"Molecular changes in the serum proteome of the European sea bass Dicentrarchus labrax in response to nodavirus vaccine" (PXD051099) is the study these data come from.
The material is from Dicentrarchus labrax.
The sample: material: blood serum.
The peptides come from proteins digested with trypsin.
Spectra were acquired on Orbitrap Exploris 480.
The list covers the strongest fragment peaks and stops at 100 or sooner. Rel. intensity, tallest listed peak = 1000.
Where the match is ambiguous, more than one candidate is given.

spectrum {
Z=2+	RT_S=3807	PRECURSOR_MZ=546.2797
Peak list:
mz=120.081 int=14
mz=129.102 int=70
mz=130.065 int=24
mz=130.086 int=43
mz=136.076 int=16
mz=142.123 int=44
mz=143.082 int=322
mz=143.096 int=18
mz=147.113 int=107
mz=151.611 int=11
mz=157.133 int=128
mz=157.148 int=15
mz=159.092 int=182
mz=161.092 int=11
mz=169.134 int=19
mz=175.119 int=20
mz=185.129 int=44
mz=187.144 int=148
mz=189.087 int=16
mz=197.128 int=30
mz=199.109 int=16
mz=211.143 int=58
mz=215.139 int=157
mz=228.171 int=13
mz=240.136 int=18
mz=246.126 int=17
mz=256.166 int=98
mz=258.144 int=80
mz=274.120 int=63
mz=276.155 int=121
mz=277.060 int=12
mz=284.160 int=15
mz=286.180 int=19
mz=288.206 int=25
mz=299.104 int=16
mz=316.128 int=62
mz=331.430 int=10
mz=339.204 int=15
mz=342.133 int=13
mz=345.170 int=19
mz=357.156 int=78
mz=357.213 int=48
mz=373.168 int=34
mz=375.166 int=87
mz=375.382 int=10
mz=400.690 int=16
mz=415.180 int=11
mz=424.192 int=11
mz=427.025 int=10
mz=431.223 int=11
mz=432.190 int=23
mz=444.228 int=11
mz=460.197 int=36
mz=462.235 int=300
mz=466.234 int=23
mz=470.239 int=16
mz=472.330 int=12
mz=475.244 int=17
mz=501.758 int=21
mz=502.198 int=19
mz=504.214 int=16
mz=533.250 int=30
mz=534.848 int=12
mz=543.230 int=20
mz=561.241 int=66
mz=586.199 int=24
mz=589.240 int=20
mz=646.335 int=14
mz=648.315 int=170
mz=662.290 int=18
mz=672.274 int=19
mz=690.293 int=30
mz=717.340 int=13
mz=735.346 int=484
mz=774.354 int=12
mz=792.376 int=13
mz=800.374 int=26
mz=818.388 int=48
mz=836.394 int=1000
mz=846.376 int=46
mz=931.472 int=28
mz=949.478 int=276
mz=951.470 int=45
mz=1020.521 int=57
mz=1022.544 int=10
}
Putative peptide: AAITSWWEK [99%]
Modifications: none; Molecular formula: C52H74N12O14; Backbone bonds with an ion: 8 of 8; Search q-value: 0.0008
Marked peaks:
129.102 y1-H2O
130.086 y1-NH3
143.082 b2
147.113 y1
157.133 internal AI-CO
159.092 W immonium
161.092 internal TS-CO
185.129 internal AI
187.144 internal IT-CO
189.087 internal TS
197.128 internal IT-H2O
215.139 internal IT
228.171 a3
246.126 internal SW-CO
256.166 b3
258.144 y2-H2O
274.120 internal SW
276.155 y2
316.128 internal WE
339.204 b4-H2O
345.170 internal WW-CO
357.156 internal TSW-H2O
357.213 b4
373.168 internal WW
375.166 internal TSW
444.228 y3-H2O
460.197 internal SWW
462.235 y3
466.234 y7-H2O++
475.244 y7++
501.758 y8-H2O++
589.240 internal SWWE
648.315 y4
717.340 y5-H2O
735.346 y5
818.388 y6-H2O
836.394 y6
931.472 y7-H2O
949.478 y7
1020.521 y8